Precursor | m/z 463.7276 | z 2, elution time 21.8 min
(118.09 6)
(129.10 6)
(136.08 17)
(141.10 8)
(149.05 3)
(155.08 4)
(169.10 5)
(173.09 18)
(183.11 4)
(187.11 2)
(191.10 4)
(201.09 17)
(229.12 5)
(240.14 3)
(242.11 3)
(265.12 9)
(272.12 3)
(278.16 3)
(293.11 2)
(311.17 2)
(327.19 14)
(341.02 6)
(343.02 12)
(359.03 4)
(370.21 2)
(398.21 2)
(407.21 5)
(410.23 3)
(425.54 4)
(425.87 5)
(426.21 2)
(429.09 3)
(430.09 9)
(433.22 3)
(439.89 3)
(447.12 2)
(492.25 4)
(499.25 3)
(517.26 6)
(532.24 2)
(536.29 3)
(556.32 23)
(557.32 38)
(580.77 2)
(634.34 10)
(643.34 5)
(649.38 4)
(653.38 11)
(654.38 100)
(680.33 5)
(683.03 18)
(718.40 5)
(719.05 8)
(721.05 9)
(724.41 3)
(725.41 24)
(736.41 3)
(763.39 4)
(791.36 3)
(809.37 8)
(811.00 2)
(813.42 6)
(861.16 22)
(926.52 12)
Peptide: YEKASTEV (90%)
Modifications: none
Precursor mass error: +1.5 ppm
Intensity explained: 14%
Bond coverage: 5 of 7
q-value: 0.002
From protein: Partner and localizer of BRCA2 (PALB2, Q86YC2)
Protein positions: 743-750
Taxon: Homo sapiens
Neutral mass: 925.441 Da
Marked peaks:
ion	m/z
y1	118.09
Imm-Y	136.08
y2-H2O	229.12
a2	265.12
b2	293.11
b4	492.25
y6	634.34
b6	680.33
y7	763.39
b7-H2O	791.36
b7	809.37

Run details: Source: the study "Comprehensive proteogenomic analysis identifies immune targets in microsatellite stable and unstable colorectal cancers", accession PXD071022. Species: Homo sapiens. The sample: material: primary tumor tissue (large intestine); clinical group: mucinous adenocarcinoma; extract: HLA class I peptides (W6/32 immunoprecipitation). Keep in mind that nobody digested this sample with a protease before measuring it. Spectra were acquired on Orbitrap Ascend.